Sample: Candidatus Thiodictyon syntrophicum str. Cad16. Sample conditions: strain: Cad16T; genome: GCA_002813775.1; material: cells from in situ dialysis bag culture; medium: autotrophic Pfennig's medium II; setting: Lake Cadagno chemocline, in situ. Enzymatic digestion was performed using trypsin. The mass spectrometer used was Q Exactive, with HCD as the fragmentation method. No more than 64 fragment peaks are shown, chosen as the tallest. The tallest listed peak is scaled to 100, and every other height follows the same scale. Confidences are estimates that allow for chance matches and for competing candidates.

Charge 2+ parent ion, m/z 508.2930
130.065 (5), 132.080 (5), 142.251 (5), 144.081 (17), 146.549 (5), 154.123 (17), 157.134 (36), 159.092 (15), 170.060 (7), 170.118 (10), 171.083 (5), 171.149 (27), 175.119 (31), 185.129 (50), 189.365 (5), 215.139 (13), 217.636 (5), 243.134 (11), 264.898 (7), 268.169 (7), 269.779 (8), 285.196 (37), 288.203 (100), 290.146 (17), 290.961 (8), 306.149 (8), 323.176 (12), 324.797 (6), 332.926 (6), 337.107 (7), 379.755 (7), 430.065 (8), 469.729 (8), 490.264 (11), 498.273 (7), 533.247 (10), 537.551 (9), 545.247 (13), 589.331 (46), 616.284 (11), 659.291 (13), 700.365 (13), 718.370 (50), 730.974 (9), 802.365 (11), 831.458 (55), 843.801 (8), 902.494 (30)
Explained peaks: 175.12 = y1+ +R | 288.20 = y2+ +L | 490.26 = y4+ +SD | 589.33 = y5+ +V | 718.37 = y6+ +E | 831.46 = y7+ +L | 902.49 = y8+ +A | 185.13 = b2+ +LA | 700.37 = y6-H2O+ | 157.13 = a2+ | 215.14 = LE-CO internal | 243.13 = LE internal
Sequence: LALEVSDLR
Certainty: secure
Mods: none | Elemental formula: C44H78N12O15 | Calculated mass: 1014.5710 Da | Precursor error: +0.5 ppm | Matched intensity: 55% | Backbone bonds with an ion: 7 of 8 | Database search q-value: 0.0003 | Source protein: Peptide-N(4)-(N-acetyl-beta-glucosaminyl)asparagine amidase (THSYN_10860, A0A2K8U758) | Location: 503-511 | Neutral mass: 1014.571 Da